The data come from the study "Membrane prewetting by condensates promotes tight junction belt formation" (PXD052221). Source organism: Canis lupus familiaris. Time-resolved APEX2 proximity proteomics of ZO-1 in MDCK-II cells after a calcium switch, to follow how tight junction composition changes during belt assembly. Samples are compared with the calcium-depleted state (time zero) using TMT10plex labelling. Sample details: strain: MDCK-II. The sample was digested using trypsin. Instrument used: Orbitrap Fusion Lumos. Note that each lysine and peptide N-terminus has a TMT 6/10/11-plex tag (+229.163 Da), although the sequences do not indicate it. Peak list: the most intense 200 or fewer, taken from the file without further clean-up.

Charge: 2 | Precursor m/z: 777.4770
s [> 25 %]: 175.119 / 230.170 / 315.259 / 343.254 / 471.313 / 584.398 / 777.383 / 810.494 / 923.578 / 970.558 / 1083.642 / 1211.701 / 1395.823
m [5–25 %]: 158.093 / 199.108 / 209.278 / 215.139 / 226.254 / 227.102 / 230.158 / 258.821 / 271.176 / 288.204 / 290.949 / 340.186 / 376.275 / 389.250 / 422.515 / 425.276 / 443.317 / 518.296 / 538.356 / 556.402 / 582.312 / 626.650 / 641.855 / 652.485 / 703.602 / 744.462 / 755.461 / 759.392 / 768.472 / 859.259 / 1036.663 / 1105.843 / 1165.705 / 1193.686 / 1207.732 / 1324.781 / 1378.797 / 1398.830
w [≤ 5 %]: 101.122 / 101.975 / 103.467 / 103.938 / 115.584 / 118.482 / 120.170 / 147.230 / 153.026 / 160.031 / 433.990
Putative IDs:
1. IQIPELLETLR (confident)
Molecular formula: C68[13C]4H125N16[15N]O20
Monoisotopic mass: 1552.9391 Da
Matched intensity: 73%
Cleavages seen: 9 of 10
Observed mass: 1552.939 Da
Order taken from the database: P4-E5
Ion assignments:
158.093  y1-NH3
175.119  y1
199.108  int PE-CO
215.139  int TL
227.102  int PE
230.170  whole tag
271.176  y2-NH3
288.204  y2
315.259  a1
340.186  int IPE
343.254  b1
389.250  y3
443.317  a2
471.313  b2
518.296  y4
556.402  a3
582.312  int PELLE
584.398  b3
744.462  y6
768.472  p-H2O++
810.494  b5
923.578  b6
970.558  y8
1036.663  b7
1083.642  y9
1165.705  b8
1193.686  y10-H2O
1211.701  y10